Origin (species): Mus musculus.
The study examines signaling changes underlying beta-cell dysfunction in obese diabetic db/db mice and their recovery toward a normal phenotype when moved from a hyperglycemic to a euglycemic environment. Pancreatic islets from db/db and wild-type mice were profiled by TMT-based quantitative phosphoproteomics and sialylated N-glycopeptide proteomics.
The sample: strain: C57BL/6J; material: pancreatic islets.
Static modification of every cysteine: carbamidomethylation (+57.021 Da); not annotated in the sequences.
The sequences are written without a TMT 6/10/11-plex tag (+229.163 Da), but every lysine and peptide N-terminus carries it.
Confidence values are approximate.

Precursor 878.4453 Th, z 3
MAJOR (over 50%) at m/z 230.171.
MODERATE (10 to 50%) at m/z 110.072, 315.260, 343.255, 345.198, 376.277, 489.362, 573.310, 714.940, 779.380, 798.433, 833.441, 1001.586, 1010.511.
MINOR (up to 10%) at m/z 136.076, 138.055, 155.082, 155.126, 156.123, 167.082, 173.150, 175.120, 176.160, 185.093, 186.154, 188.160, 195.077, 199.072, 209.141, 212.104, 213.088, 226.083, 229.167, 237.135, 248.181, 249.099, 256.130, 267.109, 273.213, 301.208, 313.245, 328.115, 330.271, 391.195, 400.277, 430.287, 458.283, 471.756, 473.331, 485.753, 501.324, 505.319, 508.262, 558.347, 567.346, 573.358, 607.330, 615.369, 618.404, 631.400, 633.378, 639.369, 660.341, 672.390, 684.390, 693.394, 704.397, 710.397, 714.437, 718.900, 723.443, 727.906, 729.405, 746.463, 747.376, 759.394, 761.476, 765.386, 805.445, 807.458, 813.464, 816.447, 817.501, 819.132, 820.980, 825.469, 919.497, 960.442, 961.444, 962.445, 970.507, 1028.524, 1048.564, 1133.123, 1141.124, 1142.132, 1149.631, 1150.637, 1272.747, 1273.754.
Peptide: LGTGGGGS[+79.9663]PDKS[+79.9663]PSAQELK, 85%; or LGTGGGGSPDKS[+79.9663]PS[+79.9663]AQELK, 10%; or LGTGGGGS[+79.9663]PDKSPS[+79.9663]AQELK, 5%
The doubt is over which residue is modified.
PTMs: phosphorylation on S8 and phosphorylation on S12; Calculated mass: 2632.3119 Da; Intensity explained: 42%; Cleavages seen: 13 of 18; Protein: E3 ubiquitin-protein ligase CHIP (Stub1, Q9WUD1); Stretches of unproven order: S8-S12, P13-S14
Fragment matches for the leading candidate:
230.171	whole tag
376.277	y1
798.433	b8-H3PO4
1001.586	y7
343.255	b1
489.362	y2
1010.511	b10-H3PO4
315.260	a1
714.940	y9-H3PO4++ iso1
714.437	y9-H3PO4++
400.277	b2
501.324	b3
729.405	b7
618.404	y3
746.463	y4
615.369	b5
817.501	y5
672.390	b6
473.331	a3
558.347	b4
684.390	b11-H3PO4++
256.130	internal PSA